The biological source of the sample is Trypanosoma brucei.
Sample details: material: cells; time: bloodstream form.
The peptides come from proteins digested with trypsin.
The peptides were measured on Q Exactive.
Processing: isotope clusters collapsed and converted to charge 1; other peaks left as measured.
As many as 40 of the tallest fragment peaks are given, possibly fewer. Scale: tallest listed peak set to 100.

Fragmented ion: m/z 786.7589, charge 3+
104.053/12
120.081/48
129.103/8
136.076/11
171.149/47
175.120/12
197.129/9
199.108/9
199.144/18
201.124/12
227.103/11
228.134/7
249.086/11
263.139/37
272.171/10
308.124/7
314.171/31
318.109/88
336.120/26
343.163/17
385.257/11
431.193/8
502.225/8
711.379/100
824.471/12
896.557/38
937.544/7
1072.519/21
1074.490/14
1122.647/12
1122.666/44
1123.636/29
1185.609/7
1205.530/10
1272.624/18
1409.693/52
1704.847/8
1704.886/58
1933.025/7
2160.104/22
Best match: VVDINIPVVHSIFNDQFVFR - strong
Formula: C111H168N28O29
Theoretical neutral mass: 2357.2532 Da
Precursor error: +0.7 ppm
Backbone bonds with an ion: 8 of 19
Source protein: Intraflagellar transport protein 122 homolog (Tb10.70.1660, Q38B65)
Taxon: Trypanosoma brucei
Measured neutral mass: 2357.255 Da
Residues the ladder does not order: I4-I6, P7-V9, F13-F19
Assignments:
| m/z | ion |
|---|---|
| 120.081 | imm(F) |
| 171.149 | a2 |
| 175.120 | y1 |
| 199.144 | b2 |
| 314.171 | b3 |
| 343.163 | int DIN |
| 1072.519 | y8 |
| 1185.609 | y9 |
| 1272.624 | y10 |
| 1409.693 | y11 |
| 1704.886 | y14 |
| 2160.104 | y18 |